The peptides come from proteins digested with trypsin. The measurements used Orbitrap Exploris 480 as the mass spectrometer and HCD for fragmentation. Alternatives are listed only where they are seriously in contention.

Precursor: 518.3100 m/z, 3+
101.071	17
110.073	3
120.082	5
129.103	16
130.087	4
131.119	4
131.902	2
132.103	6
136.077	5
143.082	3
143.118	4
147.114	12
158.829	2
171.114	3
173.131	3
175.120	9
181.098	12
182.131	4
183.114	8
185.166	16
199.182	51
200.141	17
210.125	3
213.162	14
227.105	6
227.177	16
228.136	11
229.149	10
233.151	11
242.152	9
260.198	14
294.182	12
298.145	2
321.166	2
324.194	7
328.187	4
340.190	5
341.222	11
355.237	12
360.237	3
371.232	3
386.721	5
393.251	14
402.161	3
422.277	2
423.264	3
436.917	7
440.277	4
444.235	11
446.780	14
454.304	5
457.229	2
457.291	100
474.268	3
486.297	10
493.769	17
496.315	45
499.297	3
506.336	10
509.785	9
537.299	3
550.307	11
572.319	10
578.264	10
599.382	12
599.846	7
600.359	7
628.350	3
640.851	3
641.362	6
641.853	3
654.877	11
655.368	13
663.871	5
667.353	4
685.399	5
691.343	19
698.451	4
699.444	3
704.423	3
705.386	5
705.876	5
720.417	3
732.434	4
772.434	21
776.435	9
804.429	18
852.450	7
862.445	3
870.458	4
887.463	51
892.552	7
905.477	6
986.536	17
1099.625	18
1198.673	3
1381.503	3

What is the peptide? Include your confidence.
1. LLQVLVDSLDPGKR: 99%

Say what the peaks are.
101.07 is imm Q, 175.12 is y1, 185.17 is int(VL-CO), 199.18 is a2, 200.14 is int(QV-CO), 213.16 is int(VL), 227.18 is b2, 228.14 is int(QV), 229.15 is y4^2, 242.15 is int(LQ), 328.19 is int(LVD), 341.22 is int(LQV), 355.24 is b3, 360.24 is y3, 386.72 is y7^2, 444.24 is y8^2, 454.30 is b4, 457.29 is y4, 493.77 is y9^2, 550.31 is y10^2, 572.32 is y5, 599.85 is y11^2, 655.37 is y12-NH3^2, 663.87 is y12^2, 685.40 is y6, 720.42 is y13^2, 772.43 is y7, 887.46 is y8, 986.54 is y9, 1099.63 is y10, 1198.67 is y11

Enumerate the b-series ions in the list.
b2, b3 and b4.

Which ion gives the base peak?
m/z 457.291 is labelled y4, which refers to the last 4 residues (PGKR), charge 1+.

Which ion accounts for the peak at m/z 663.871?
The ion at m/z 663.871 is y12^2, corresponding to the last 12 residues (QVLVDSLDPGKR), charge 2+.

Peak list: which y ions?
y1, y3, y4, y5, y6, y7, y8, y9, y10, y11, y12 and y13.